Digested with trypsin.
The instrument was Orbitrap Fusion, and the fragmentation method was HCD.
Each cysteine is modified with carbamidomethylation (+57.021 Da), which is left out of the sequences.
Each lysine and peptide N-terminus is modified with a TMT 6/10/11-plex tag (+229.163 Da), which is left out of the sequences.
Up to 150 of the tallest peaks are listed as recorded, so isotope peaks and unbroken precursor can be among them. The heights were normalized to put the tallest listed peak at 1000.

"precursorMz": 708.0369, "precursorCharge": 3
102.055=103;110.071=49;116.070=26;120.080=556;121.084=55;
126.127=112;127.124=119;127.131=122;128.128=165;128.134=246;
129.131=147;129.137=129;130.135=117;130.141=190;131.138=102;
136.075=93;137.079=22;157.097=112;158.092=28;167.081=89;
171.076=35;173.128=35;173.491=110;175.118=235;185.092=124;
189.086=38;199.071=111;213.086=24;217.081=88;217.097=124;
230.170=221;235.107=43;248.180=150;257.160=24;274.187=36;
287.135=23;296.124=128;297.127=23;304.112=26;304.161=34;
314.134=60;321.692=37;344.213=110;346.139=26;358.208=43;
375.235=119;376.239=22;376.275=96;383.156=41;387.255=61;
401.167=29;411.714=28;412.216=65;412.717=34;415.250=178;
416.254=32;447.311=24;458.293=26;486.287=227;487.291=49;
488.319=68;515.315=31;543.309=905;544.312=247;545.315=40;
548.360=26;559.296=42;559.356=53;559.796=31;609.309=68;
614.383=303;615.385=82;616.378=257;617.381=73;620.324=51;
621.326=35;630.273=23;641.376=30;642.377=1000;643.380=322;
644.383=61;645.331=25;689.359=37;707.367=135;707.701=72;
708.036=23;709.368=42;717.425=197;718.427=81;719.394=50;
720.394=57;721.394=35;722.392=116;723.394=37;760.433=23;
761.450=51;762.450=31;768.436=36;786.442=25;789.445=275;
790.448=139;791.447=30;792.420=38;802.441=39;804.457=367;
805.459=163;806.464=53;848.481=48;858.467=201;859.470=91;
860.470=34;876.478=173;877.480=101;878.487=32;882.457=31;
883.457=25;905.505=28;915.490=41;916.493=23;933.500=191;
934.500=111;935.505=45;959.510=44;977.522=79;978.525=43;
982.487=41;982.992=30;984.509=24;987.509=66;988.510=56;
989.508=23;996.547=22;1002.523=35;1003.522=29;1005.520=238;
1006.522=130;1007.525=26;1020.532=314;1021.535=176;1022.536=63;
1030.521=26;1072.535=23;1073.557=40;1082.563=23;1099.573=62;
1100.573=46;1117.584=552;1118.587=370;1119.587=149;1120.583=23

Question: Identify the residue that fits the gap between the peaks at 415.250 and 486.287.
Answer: Taking the difference yields 71.037, in agreement with alanine (A), residue mass 71.037.

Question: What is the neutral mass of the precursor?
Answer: 2121.089 Da, i.e. (m/z − 1.00728) × 3.

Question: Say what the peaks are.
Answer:
mz,ion
102.055,immonium E
120.080,immonium F
121.084,immonium F isotope
126.127,tag reporter
127.124,tag reporter
127.131,tag reporter
128.128,tag reporter
128.134,tag reporter
129.131,tag reporter
129.137,tag reporter
130.135,tag reporter
130.141,tag reporter
131.138,tag reporter
157.097,int GV
158.092,y1-NH3
167.081,int PS-H2O
171.076,int ST-H2O
175.118,y1
185.092,int PS
189.086,int ST
199.071,int SE-H2O
217.081,int SE
217.097,int FS-H2O
230.170,intact tag
235.107,int FS
257.160,y2-NH3
274.187,y2
296.124,int SEP-H2O
297.127,int SEP-H2O isotope
304.112,int SES
314.134,int SEP
344.213,b1
358.208,y3-NH3
375.235,y3
376.239,y3 isotope
387.255,a2
401.167,int SEPS
415.250,b2
416.254,b2 isotope
458.293,a3
486.287,b3
487.291,b3 isotope
488.319,y4
515.315,a4
543.309,b4
544.312,b4 isotope
545.315,b4 2nd isotope
559.296,y11++
559.356,y5
559.796,y11++ isotope
614.383,a5
615.385,a5 isotope
616.378,y6
617.381,y6 isotope
642.377,b5
643.380,b5 isotope
644.383,b5 2nd isotope
708.036,precursor+++
717.425,y7
718.427,y7 isotope
761.450,a6
762.450,a6 isotope
786.442,y8-H2O
789.445,b6
790.448,b6 isotope
791.447,b6 2nd isotope
804.457,y8
805.459,y8 isotope
806.464,y8 2nd isotope
848.481,a7
858.467,b7-H2O
859.470,b7-H2O isotope
860.470,b7-H2O 2nd isotope
876.478,b7
877.480,b7 isotope
878.487,b7 2nd isotope
915.490,y9-H2O
916.493,y9-H2O isotope
933.500,y9
934.500,y9 isotope
935.505,y9 2nd isotope
977.522,a8
978.525,a8 isotope
987.509,b8-H2O
988.510,b8-H2O isotope
989.508,b8-H2O 2nd isotope
1002.523,y10-H2O
1003.522,y10-H2O isotope
1005.520,b8
1006.522,b8 isotope
1007.525,b8 2nd isotope
1020.532,y10
1021.535,y10 isotope
1022.536,y10 2nd isotope
1099.573,y11-H2O
1100.573,y11-H2O isotope
1117.584,y11
1118.587,y11 isotope
1119.587,y11 2nd isotope
1120.583,y11 3rd isotope

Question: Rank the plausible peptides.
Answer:
#1 NAAGVFSEPSESTGAITVR: 0.99

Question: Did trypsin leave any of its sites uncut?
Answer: No site was missed.

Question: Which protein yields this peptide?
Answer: Titin (A0A480SN35), residues 17292 to 17310; the same sequence is also encoded elsewhere (other genes: 19).